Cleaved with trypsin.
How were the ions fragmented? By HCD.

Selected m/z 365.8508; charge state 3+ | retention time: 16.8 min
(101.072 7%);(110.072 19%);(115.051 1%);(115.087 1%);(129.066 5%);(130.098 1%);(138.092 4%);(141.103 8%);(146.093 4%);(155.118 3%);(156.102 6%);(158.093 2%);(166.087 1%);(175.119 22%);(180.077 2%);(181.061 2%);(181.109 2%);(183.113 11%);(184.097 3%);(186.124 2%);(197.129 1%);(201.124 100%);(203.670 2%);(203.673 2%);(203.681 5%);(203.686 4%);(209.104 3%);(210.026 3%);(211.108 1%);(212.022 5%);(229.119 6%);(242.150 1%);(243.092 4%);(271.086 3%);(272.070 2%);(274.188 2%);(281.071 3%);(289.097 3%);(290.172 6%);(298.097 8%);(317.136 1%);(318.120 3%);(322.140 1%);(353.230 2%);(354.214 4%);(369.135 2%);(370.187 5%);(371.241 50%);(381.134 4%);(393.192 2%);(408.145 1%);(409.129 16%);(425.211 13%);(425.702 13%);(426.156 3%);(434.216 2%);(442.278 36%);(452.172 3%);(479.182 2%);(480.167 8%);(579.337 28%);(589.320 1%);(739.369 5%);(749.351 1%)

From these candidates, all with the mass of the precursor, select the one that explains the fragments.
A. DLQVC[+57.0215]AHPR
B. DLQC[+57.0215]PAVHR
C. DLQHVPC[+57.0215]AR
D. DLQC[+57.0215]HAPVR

Candidate D.

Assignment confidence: confident, 99%
Fragment assignments: 175.119 -> y1; 274.188 -> y2; 371.241 -> y3; 186.124 -> y3^2; 442.278 -> y4; 579.337 -> y5; 290.172 -> y5^2; 739.369 -> y6; 370.187 -> y6^2; 434.216 -> y7^2; 229.119 -> b2; 158.093 -> y1-NH3; 353.230 -> y3-H2O; 354.214 -> y3-NH3; 425.702 -> y7-NH3^2; 211.108 -> b2-H2O; 201.124 -> a2; 181.109 -> int. HA-CO; 197.129 -> int. PV; 209.104 -> int. HA; 242.150 -> int. LQ; 289.097 -> int. QC[+57.0215]; 298.097 -> int. C[+57.0215]H; 369.135 -> int. C[+57.0215]HA; 426.156 -> int. QC[+57.0215]H; 101.072 -> imm(Q); 110.072 -> imm(H)